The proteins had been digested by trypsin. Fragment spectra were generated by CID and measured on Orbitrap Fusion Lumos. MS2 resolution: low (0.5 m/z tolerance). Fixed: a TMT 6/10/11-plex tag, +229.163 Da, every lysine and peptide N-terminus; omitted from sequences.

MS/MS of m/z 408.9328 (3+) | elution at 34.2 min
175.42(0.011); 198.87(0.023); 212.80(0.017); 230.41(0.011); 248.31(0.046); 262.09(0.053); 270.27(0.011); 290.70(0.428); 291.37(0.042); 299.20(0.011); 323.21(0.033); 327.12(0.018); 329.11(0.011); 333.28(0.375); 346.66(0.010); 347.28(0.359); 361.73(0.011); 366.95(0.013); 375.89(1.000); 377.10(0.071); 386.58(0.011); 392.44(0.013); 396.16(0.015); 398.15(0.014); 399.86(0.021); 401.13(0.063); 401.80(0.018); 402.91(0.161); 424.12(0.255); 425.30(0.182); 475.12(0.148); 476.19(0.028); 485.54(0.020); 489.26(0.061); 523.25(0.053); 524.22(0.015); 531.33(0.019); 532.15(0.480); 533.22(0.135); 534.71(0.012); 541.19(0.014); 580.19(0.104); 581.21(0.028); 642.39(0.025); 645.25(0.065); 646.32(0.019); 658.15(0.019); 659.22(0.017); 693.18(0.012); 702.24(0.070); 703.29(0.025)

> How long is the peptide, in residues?
8 amino acid residues.

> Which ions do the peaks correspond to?
475.12 (y2 +VK) | 532.15 (y3 +G) | 645.25 (y4 +L) | 323.21 (y4 2+) | 702.24 (y5 +G) | 401.13 (y6 2+ +V) | 424.12 (b2 +GH) | 523.25 (b3 +V) | 262.09 (b3 2+) | 580.19 (b4 +G) | 290.70 (b4 2+) | 347.28 (b5 2+ +L) | 375.89 (b6 2+ or y1) | 402.91 (precursor-H2O 3+) | 476.19 (y2 M+1) | 524.22 (b3 M+1) | 533.22 (y3 M+1) | 581.21 (b4 M+1) | 646.32 (y4 M+1) | 703.29 (y5 M+1)

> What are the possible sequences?
GHVGLGVK
Probability correct: 0.99

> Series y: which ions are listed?
y2, y3, y4, y5 and y6.

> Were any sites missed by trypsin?
None.

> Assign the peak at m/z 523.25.
m/z 523.25 is assigned as b3, that is, the first 3 residues (GHV), charge 1+.

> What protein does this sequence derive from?
Small ribosomal subunit protein uS5 (RPS2, P15880), residues 135 to 142.